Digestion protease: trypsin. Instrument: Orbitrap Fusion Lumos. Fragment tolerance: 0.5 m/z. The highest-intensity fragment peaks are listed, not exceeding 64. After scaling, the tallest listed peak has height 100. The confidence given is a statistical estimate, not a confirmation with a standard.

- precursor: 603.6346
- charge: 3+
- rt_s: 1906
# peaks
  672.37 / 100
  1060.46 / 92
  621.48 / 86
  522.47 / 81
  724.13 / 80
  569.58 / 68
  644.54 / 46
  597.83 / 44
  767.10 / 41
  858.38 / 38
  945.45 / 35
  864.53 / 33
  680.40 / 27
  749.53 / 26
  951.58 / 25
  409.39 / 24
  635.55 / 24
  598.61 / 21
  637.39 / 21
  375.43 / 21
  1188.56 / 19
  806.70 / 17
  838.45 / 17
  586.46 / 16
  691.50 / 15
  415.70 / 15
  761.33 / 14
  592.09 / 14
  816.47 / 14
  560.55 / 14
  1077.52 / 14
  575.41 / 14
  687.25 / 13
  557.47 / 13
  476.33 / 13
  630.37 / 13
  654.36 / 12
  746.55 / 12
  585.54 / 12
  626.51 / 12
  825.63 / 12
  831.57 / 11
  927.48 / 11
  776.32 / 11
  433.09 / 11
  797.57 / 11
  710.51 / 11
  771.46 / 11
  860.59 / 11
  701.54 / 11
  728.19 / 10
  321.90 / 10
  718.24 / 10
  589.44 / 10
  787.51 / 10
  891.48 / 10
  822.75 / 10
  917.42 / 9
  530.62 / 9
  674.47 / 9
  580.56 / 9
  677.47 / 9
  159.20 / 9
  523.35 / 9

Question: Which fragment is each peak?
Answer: y3 +SFR 409.39; y4 +L 522.47; y5 +V 621.48; y6 +K 749.53; y6^2 375.43; y7 +D 864.53; y7^2 433.09; y8 +S 951.58; y8^2 476.33; y9^2 +W 569.58; y11^2 +ED 691.50; b5 557.47; b6 +D 672.37; b7 +W 858.38; b8 +S 945.45; b9 +D 1060.46; b9^2 530.62; b10 +K 1188.56; b11^2 +V 644.54; y14-H2O^2 860.59; b6-H2O 654.36; b8-H2O 927.48; b11-H2O^2 635.55; parent-H2O^3 597.83; imm. W 159.20; y4 isotope 523.35

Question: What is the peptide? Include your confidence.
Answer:
#1 AAREEDWSDKVLSFR, 99%